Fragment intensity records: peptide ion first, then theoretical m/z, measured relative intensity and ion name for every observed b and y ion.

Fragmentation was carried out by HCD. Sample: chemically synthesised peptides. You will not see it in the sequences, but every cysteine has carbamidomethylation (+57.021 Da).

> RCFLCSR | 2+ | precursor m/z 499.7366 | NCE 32
175.119 (64) [y1+];
262.151 (14) [y2+];
317.139 (7) [b2+];
422.182 (14) [y3+];
464.207 (21) [b3+];
535.266 (21) [y4+];
577.292 (64) [b4+];
682.334 (50) [y5+];
737.322 (36) [b5+];
824.354 (21) [b6+];
842.365 (100) [y6+]

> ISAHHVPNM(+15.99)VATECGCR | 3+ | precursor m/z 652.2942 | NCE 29
201.123 (6) [b2+];
371.703 (3) [b7++];
392.171 (8) [y3+];
409.219 (5) [b4+];
427.168 (3) [y7++];
428.725 (28) [b8++];
502.243 (100) [b9++];
546.278 (10) [b5+];
551.777 (23) [b10++];
552.202 (21) [y4+];
587.295 (10) [b11++];
607.242 (5) [y10++];
645.347 (48) [b6+];
655.768 (22) [y11++];
681.244 (20) [y5+];
773.832 (3) [y13++];
782.292 (78) [y6+];
842.361 (4) [y14++];
853.329 (80) [y7+];
856.442 (7) [b8+];
877.880 (5) [y15++];
890.882 (3) [b16++];
921.396 (8) [y16++];
952.398 (25) [y8+];
1003.478 (6) [b9+];
1099.433 (4) [y9+];
1102.546 (3) [b10+];
1310.529 (5) [y11+]

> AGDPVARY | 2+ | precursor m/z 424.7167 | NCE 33
129.066 (23) [b2+];
182.081 (4) [y1+];
244.093 (16) [b3+];
303.174 (56) [y5++];
338.182 (5) [y2+];
341.146 (1) [b4+];
409.219 (41) [y3+];
508.288 (46) [y4+];
605.341 (100) [y5+];
720.367 (5) [y6+];
777.389 (9) [y7+]